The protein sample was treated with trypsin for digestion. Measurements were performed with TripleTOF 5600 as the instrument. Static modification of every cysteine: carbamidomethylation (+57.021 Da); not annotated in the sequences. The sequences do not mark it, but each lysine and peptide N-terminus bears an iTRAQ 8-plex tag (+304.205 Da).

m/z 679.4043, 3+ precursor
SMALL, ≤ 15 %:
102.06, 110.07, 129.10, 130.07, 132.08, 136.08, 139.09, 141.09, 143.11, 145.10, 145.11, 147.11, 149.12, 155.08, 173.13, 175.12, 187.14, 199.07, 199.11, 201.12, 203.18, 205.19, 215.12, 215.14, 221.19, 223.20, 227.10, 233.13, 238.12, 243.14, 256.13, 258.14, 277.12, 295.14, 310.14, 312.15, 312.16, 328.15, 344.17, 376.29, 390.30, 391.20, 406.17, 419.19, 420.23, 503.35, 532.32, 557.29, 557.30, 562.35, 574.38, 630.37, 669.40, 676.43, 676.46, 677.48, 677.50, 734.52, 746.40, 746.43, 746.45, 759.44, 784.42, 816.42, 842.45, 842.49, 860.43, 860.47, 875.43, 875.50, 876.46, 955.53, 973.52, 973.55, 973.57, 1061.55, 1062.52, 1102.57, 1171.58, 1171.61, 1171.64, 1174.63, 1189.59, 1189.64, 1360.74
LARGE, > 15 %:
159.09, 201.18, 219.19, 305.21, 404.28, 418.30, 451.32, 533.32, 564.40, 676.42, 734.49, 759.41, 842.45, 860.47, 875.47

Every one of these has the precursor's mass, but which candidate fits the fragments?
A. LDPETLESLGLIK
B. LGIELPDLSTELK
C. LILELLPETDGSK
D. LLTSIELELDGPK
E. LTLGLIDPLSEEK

The answer is A. A count of matched b and y ions gives 11 for A, 3 for B, 2 for C, 2 for D and 3 for E.

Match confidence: 0.99
Interpreted peaks:
102.06: Imm-E
258.14: internal SLG
305.21: whole tag
310.14: internal PET-H2O
328.15: internal PET
390.30: a1+
418.30: b1+
451.32: y1+
533.32: b2+
564.40: y2+
630.37: b3+
677.48: y3+
734.49: y4+
759.41: b4+
842.45: b5-H2O+
860.47: b5+
955.53: b6-H2O+
973.55: b6+
1171.61: b8-H2O+
1189.64: b8+